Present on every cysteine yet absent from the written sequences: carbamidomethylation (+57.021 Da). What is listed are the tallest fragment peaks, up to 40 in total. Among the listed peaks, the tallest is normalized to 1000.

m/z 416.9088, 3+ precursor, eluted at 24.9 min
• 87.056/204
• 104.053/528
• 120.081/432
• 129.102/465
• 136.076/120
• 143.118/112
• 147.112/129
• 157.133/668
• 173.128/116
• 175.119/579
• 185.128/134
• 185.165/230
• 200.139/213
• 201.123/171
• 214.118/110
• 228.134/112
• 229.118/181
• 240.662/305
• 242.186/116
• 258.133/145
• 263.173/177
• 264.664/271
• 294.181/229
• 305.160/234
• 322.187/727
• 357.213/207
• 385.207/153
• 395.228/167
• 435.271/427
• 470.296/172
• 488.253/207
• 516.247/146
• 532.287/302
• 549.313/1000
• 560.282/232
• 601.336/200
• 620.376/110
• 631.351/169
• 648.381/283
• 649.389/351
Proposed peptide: LKDIMVNIFR
Estimated confidence: 98%
Competing matches: none
Modifications: none
Intensity explained: 61%
Bond coverage: 8 of 9
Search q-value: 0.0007
Precursor neutral mass: 1247.705 Da
Stretches of unproven order: L1-K2
Assigned peaks: 87.06 -> imm. N, 104.05 -> imm. M, 120.08 -> imm. F, 175.12 -> y1, 200.14 -> internal-NI-CO, 201.12 -> internal-DI-CO, 214.12 -> internal-VN, 228.13 -> internal-NI, 229.12 -> internal-DI, 242.19 -> b2, 305.16 -> y2-NH3, 322.19 -> y2, 357.21 -> b3, 435.27 -> y3, 470.30 -> b4, 488.25 -> internal-KDIM, 532.29 -> y4-NH3, 549.31 -> y4, 601.34 -> b5, 631.35 -> y5-NH3, 648.38 -> y5

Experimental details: Sample conditions: organism: SEM1b microbial consortium (Ruminiclostridium thermocellum, Coprothermobacter proteolyticus, Methanothermobacter thermautotrophicus and others); material: cells from culture; medium: spruce cellulose medium; time: 18 h. Protease: trypsin. The instrument was Q Exactive, and the fragmentation method was HCD.